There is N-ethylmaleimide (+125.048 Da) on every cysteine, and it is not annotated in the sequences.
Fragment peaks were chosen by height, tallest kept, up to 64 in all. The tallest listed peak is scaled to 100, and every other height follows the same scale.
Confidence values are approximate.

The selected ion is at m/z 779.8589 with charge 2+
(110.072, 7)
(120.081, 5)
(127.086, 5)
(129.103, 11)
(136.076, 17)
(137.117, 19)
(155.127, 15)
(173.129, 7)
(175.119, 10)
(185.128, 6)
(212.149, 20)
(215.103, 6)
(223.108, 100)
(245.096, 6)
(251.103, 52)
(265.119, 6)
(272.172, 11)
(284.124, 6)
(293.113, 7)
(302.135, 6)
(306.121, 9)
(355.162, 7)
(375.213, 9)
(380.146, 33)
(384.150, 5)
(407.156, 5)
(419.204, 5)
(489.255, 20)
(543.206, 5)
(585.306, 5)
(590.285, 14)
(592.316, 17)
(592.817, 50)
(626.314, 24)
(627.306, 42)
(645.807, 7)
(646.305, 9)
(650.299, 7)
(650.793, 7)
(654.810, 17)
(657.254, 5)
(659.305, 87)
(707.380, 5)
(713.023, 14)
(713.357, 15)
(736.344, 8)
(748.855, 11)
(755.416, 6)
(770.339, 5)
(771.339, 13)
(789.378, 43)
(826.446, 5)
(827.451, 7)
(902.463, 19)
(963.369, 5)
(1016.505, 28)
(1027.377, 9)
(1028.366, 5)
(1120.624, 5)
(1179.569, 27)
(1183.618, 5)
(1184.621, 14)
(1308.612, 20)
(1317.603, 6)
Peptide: SYEYNIYHNYGK(+8)
Confidence: 0.99
PTMs: a heavy SILAC label on K12
Molecular formula: C66[13C]6H95N15[15N]2O22
Calculated monoisotopic mass: 1557.6980 Da
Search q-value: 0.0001
From protein: DNA primase large subunit (Prim2, Q9VPH2)
Taxon: Drosophila melanogaster
Observed mass: 1557.703 Da
Ions assigned:
110.072,imm(H)
136.076,imm(Y)
137.117,y1-18
155.127,y1
212.149,y2
223.108,a2
251.103,b2
265.119,YE-28 internal
293.113,YE internal
375.213,y3
380.146,b3
407.156,EYN internal
489.255,y4
543.206,b4
590.285,y9^2
626.314,y5
645.807,y10-18^2
646.305,y10-18^2+i
654.810,y10^2
657.254,b5
736.344,y11^2
770.339,b6
771.339,p-17^2
789.378,y6
902.463,y7
1016.505,y8
1179.569,y9
1308.612,y10

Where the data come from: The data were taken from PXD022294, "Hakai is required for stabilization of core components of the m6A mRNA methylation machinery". Source organism: Drosophila melanogaster. Sample conditions: strain: S2R+; material: cells; silac mix: Hakai knockdown (heavy) vs lacZ control knockdown (light), forward. Cleaved with trypsin. The spectra come from Q Exactive Plus, and fragmentation was by HCD.